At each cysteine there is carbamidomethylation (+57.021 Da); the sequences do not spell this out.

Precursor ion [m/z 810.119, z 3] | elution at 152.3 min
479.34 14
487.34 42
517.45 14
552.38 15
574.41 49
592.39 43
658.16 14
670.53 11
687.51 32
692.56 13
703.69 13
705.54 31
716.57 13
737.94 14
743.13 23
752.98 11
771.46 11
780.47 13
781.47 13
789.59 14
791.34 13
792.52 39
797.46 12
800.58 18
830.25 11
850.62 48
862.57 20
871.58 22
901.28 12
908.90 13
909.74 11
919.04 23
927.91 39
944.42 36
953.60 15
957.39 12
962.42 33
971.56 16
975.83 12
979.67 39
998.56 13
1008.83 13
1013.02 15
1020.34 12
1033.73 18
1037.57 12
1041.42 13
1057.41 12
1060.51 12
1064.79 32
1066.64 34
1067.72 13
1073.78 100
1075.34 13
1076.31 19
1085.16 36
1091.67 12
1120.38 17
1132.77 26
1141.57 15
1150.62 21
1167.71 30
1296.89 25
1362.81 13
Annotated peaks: y(4) 487.34 | y(5) +S 574.41 | y(6) +I 687.51 | y(7) +Y 850.62 | y(8) +E 979.67 | y(9) +S 1066.64 | y(10) +T 1167.71 | y(11) +E 1296.89 | y(18)(2+) 975.83 | y(20)(2+) +PV 1073.78 | b(5) 479.34 | b(6) +L 592.39 | b(7) +L 705.54 | b(11) 1033.73 | b(11)(2+) 517.45 | b(12) +V 1132.77 | b(14) +ET 1362.81 | b(17)(2+) +SEY 871.58 | b(18)(2+) +I 927.91 | b(19)(2+) +S 971.56 | b(21)(2+) +NL 1085.16 | y(6)-NH3 670.53 | y(10)-NH3 1150.62 | b(15)-H2O(2+) 716.57 | b(21)-H2O(2+) 1076.31 | y(16)(2+) or b(17)-H2O(2+) 862.57 | y(17)(2+) or b(18)-H2O(2+) 919.04 | y(9) isotope 1067.72
Top hit: (+26)-AGQPVLLGTVAVETSEYISNLLK (confidence 0.60)

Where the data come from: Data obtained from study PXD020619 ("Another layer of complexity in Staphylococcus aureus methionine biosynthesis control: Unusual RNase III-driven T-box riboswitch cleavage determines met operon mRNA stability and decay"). Sample from Staphylococcus aureus subsp. aureus str. Newman. Protease for the digest: trypsin. The method of fragmentation was CID. Expect fragment mass errors of up to 0.5 m/z.